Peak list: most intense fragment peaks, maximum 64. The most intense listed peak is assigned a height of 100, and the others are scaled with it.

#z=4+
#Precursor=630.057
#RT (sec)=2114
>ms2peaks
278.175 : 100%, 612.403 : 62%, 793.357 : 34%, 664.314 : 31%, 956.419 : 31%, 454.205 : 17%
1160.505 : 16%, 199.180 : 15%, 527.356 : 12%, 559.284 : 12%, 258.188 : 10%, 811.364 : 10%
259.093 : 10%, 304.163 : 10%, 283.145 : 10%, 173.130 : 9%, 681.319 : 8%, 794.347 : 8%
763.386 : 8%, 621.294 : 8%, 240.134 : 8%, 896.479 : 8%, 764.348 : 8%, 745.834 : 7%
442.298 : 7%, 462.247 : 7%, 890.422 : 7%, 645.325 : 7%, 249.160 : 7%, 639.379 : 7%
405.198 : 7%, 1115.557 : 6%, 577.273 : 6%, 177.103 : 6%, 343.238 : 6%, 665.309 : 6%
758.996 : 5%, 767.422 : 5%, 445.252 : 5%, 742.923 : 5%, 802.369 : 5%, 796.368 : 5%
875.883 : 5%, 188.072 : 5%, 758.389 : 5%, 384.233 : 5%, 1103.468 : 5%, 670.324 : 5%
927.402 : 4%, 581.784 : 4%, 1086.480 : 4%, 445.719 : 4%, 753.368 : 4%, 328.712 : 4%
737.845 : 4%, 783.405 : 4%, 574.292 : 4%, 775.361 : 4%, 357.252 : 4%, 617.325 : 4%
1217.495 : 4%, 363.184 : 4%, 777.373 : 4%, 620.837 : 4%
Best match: LIRQQQEMEEDQRWLEKEE
Confidence: 90%
Close rivals: none close
Modified residues: none | Formula: C106H169N31O38S | Calculated monoisotopic mass: 2516.1966 Da | Share of listed intensity explained: 14% | Species: Homo sapiens | Neutral mass: 2516.199 Da | Order not fixed by the main ion series: R3-Q6, E10-D11, Q12-E16, K17-E19
Ions assigned: 199.180 = a2 | 259.093 = y2-H2O | 384.233 = b6++ | 405.198 = y3 | 559.284 = y8++ | 681.319 = y10++ | 745.834 = y11++ | 764.348 = y17+++ | 811.364 = y12++ | 875.883 = y13++ | 896.479 = b7

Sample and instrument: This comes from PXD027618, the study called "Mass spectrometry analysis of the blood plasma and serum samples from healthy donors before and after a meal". Taxonomy: Homo sapiens. Recorded for this sample: material: blood serum; clinical group: healthy; extract: endogenous peptides (below 10 kDa ultrafiltrate, C18 desalted). Sample preparation did not include digestion with a protease. Note that the instrument was Q Exactive HF.